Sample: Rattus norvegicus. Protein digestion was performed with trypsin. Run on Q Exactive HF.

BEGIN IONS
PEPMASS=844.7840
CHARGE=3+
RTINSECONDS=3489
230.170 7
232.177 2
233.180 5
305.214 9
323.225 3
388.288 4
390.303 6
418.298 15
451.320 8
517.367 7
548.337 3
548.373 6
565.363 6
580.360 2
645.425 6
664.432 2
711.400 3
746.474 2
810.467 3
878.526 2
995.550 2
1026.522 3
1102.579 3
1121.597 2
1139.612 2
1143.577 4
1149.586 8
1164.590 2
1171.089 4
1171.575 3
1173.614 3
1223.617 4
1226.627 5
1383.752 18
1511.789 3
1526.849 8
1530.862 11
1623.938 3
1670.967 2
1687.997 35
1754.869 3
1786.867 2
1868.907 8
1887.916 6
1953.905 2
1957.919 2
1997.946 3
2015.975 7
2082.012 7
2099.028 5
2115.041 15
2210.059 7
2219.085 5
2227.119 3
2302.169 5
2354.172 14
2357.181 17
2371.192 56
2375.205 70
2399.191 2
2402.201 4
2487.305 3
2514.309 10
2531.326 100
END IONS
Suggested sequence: unassigned
Precursor neutral mass: 2531.330 Da